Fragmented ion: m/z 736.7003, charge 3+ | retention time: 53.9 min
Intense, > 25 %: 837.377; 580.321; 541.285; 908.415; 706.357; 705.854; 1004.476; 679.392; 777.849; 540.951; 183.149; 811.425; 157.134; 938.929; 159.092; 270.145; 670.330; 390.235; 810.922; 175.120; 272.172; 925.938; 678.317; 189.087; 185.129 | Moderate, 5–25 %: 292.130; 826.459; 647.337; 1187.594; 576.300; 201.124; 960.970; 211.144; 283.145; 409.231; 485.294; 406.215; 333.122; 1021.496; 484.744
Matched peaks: y4 at 390.235 | y6 at 576.300 | y7 at 647.337 | y9 at 837.377 | y10 at 908.415 | y11 at 1021.496 | y19++ at 960.970 | b2 at 189.087 | b11 at 1187.594 | y11-NH3 at 1004.476 | b3-H2O at 270.145 | int ASCA at 333.122
Assignment: STVSLDQKDVNLASCAADGSVK (prob. 90%)
PTMs: none
Elemental formula: C90H154N26O36S
Theoretical neutral mass: 2207.0740 Da
Error: +2.3 ppm
Bonds covered: 8 of 21
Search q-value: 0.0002
Taxon: Mus musculus

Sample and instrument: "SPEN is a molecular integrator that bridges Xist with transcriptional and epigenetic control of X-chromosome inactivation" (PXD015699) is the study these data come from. In terms of species, the sample is from Mus musculus. Sample details: material: nuclear extract; extract: GFP-trap immunoprecipitate. The peptides result from digestion with trypsin. MS instrument: Q Exactive HF-X | fragmentation: HCD.